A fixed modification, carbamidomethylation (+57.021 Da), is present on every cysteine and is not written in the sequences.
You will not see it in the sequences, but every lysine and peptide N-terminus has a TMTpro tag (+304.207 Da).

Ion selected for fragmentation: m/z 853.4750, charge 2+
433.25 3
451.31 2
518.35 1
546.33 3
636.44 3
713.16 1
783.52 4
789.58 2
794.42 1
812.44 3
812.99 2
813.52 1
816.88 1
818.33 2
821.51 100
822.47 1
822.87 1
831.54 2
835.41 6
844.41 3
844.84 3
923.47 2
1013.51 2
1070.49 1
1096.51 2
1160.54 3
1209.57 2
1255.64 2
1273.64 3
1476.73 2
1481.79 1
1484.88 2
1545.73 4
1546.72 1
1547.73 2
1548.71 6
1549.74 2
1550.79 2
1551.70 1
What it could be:
1) QIM(+15.99)TEFGQK [highly likely, 90%]
Modifications: oxidation on M3 | Elemental formula: C63[13C]14H126N14[15N]4O22S | Precursor error: -0.7 ppm | Matched intensity: 14% | Protein match: Small ribosomal subunit protein uS15 (rpsO, A0A291QH02) | Position in protein: 10-18 | Taxon: Streptomyces formicae | Observed mass: 1704.935 Da | Order not fixed by the main ion series: M3-T4, G7-Q8
Assignments: 451.31 is y1 | 518.35 is a2 | 546.33 is b2 | 636.44 is y3 | 783.52 is y4 | 794.42 is b4 | 844.41 is p-H2O++ | 923.47 is b5 | 1070.49 is b6 | 1160.54 is y7 | 1273.64 is y8

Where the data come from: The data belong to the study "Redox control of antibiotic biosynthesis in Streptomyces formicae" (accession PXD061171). Sample species: Streptomyces formicae. Sample conditions: material: whole-cell biomass; medium: SFM agar; time: 5 days growth. Proteins were subjected to digestion with trypsin. Recorded with CID fragmentation (instrument: Orbitrap Eclipse). MS2 resolution: low (0.5 m/z tolerance).